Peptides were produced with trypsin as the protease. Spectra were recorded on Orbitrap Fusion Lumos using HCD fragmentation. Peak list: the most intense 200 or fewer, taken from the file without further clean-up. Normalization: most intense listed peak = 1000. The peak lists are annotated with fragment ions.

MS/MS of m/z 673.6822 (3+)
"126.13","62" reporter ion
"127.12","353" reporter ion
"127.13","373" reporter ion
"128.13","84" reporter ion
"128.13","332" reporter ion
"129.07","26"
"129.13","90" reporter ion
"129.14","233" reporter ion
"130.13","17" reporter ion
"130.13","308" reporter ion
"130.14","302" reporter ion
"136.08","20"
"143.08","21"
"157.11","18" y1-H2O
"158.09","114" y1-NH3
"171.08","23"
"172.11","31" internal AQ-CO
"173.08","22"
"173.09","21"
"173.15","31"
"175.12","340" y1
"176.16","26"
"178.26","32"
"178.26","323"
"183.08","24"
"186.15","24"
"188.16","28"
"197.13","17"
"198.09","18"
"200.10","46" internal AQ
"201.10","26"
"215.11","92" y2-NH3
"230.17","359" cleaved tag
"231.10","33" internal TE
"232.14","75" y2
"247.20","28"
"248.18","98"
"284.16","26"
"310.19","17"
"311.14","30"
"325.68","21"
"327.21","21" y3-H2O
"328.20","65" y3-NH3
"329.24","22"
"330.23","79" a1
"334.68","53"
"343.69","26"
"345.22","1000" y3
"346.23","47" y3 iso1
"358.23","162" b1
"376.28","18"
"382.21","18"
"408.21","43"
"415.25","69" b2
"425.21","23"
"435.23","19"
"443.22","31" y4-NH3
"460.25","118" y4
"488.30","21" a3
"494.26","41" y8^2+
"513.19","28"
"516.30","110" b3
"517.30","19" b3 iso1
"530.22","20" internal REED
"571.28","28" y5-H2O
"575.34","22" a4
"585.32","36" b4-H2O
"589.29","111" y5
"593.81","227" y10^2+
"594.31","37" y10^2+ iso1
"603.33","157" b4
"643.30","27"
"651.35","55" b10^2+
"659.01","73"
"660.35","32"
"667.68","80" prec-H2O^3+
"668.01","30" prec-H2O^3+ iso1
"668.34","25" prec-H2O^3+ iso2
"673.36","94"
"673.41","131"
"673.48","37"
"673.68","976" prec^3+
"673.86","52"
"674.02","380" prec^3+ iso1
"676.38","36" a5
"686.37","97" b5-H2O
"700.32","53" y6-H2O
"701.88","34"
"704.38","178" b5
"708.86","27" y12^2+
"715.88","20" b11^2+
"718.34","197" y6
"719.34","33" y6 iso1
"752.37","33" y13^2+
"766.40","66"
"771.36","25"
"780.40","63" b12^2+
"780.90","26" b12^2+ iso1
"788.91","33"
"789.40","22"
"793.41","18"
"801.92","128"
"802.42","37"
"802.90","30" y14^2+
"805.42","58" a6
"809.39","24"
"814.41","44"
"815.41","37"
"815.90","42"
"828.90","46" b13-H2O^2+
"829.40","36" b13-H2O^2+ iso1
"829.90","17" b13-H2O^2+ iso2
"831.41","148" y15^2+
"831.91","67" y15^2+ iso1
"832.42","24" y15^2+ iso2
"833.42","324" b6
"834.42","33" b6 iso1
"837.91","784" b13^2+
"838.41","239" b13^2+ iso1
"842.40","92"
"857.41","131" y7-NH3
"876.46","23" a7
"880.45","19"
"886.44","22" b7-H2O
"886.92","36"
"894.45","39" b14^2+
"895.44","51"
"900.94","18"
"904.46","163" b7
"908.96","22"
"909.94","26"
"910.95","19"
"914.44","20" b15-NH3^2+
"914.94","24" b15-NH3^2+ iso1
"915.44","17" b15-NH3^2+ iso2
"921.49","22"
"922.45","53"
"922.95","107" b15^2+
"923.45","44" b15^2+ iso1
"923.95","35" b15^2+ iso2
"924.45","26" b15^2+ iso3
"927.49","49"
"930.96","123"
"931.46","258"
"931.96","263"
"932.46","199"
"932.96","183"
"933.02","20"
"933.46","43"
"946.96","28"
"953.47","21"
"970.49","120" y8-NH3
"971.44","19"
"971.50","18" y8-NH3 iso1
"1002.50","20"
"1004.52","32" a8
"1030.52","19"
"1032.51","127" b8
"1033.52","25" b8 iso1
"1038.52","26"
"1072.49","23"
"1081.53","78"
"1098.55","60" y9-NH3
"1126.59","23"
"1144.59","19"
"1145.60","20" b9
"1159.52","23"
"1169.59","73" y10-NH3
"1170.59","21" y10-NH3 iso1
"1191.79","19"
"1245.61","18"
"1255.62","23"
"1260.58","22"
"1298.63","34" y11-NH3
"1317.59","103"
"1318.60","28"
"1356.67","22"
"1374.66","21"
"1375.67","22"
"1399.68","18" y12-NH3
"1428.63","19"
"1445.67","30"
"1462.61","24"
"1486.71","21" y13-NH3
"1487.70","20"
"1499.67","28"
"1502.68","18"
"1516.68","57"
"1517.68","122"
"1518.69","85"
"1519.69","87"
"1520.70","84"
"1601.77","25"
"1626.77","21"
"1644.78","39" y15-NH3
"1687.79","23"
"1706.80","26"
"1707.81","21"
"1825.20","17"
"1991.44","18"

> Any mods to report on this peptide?
Yes. Reportable: a TMT 6/10/11-plex tag on the N-terminus.

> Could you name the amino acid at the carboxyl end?
Arginine, R.

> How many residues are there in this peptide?
Peptide length = 16 residues.

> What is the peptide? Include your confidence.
{"(+229.16)-QGTSTEAQLREEDLGR": "99%"}

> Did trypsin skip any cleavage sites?
Cleavage did not occur after R10; the total is 1.

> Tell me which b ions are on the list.
b1, b2, b3, b4, b5, b6, b7, b8, b9, b10, b11, b12, b13, b14 and b15.

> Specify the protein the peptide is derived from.
Rab11 family-interacting protein 1 (Rab11fip1, A0A9J7F4Y3), residues 461 to 476; the same sequence is also encoded elsewhere (other genes: 1).